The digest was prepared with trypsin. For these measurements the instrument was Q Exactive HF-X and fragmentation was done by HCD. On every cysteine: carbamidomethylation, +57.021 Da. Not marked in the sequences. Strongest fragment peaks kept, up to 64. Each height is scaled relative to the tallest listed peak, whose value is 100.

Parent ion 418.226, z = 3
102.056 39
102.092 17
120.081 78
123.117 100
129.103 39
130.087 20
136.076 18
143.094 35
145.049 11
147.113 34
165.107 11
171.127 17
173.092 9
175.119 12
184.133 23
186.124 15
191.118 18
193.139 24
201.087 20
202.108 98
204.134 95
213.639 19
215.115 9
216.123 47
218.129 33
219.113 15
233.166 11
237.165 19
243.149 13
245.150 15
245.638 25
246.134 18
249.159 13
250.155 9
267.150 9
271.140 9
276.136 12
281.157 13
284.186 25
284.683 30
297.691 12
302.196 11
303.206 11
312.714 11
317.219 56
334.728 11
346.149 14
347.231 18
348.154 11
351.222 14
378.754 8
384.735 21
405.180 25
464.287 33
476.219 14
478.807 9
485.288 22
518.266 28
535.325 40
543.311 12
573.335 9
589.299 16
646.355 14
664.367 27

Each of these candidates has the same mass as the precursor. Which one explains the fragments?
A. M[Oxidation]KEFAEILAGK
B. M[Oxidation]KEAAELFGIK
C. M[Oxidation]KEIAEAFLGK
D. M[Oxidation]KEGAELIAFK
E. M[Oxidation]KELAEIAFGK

Choice C, M[Oxidation]KEIAEAFLGK.

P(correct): 99%
Explained peaks:
102.056 imm E
120.081 imm F
129.103 y1-H2O+
130.087 y1-NH3+
147.113 y1+
186.124 y2-H2O+
204.134 y2+
276.136 b2+
317.219 y3+
348.154 EAF internal
405.180 b3+
464.287 y4+
518.266 b4+
535.325 y5+
589.299 b5+
646.355 y6-H2O+
664.367 y6+